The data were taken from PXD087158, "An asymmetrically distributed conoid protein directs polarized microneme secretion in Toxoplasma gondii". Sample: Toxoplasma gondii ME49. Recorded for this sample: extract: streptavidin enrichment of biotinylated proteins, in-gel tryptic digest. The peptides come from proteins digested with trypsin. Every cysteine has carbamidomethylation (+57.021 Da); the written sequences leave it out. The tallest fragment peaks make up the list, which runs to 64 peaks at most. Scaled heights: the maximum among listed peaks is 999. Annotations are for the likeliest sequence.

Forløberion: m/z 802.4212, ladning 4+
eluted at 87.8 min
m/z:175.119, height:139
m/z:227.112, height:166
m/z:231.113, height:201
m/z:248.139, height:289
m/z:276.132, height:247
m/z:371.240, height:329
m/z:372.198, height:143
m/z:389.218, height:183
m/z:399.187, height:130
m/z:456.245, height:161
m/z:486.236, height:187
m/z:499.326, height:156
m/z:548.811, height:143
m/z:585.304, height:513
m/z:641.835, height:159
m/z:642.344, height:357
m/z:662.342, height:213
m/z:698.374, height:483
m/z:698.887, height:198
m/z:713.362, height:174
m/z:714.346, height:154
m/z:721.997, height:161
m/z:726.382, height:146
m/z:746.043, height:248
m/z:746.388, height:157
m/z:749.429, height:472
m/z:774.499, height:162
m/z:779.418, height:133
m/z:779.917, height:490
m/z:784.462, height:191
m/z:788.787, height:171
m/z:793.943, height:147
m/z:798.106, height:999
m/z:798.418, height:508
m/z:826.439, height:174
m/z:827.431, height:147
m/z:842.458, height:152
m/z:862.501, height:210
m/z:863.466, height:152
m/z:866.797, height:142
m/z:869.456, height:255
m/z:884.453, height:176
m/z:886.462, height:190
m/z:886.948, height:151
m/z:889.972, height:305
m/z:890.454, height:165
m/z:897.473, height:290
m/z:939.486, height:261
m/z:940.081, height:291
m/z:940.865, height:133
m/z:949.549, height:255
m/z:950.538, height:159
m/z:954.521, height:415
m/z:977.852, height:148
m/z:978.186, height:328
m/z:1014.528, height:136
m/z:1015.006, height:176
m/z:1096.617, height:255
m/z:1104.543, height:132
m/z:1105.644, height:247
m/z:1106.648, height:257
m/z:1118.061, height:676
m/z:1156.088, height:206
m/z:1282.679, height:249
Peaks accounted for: 175.12 (y1 +R), 371.24 (y3 +PV), 499.33 (y4 +K), 749.43 (y6 +SY), 862.50 (y7 +I), 949.55 (y8 +S), 1096.62 (y9 +F), 548.81 (y9^2+), 1282.68 (y11 +GE), 641.84 (y11^2+), 698.37 (y12^2+ +L), 779.92 (y13^2+ +Y), 889.97 (y15^2+ +GY), 939.49 (y16^2+ +V), 713.36 (y18^3+ +EM), 1118.06 (y19^2+ +P), 977.85 (y25^3+), 276.13 (b2 +QF), 389.22 (b3 +I), 372.20 (b3-NH3), 486.24 (b4-NH3), 585.30 (b5-NH3), 714.35 (b6-NH3), 826.44 (b7-H2O), 827.43 (b7-NH3), 248.14 (a2), 456.25 (internal INVE), 978.19 (y25^3+ isotope)
Plausible peptides:
1. QFINVEIKPEMVGYYLGEFSISYKPVR (confident)
Modifications: none
Calculated monoisotopic mass: 3205.6522 Da
Precursor mass error: +1.1 ppm
Bond coverage: 16 of 26
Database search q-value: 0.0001
Taxon: Toxoplasma gondii
Precursor neutral mass: 3205.656 Da
Order taken from the database: Q1-F2, N4-K8, E10-M11, G13-Y14, G17-E18, S22-Y23, P25-V26